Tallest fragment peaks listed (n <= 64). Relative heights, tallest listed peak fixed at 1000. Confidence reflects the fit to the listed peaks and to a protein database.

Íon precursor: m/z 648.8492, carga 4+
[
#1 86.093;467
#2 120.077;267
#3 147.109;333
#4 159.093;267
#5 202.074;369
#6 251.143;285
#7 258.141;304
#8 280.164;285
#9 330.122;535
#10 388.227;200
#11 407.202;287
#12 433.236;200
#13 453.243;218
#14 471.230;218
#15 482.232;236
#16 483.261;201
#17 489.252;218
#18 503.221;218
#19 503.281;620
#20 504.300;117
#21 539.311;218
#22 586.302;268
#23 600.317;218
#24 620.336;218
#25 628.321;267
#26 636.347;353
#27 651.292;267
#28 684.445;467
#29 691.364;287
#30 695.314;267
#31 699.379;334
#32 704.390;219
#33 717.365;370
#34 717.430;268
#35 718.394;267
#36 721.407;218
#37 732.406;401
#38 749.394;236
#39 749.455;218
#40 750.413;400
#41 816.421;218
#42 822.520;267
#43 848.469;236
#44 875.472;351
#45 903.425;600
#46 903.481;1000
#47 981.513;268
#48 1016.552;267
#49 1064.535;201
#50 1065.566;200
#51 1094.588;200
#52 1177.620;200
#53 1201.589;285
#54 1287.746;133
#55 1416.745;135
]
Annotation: {"503.281": "y4", "86.093": "immonium L/I", "717.365": "y6", "147.109": "y1", "258.141": "y2-NH3", "251.143": "b2", "1201.589": "y10", "159.093": "immonium W", "1016.552": "y8", "749.394": "b6", "848.469": "b7", "721.407": "a6", "1064.535": "b9", "1177.620": "b10"}
Possible peptides:
#1 LHVNWVVSELTLGQIWDVDLQK	good
Chemical formula: C120H186N30O34; Measured neutral mass: 2591.368 Da

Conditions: organism=Homo sapiens. Tryptic digest of 4 µg cell lysate injected directly on a 2 m, 100 µm i.d. monolithic silica C18 capillary column; 8 h gradient at 500 nL/min; TripleTOF 5600; UniProt search, 1% FDR. Peptides were generated by digestion with trypsin. The peptides were measured on TripleTOF 5600.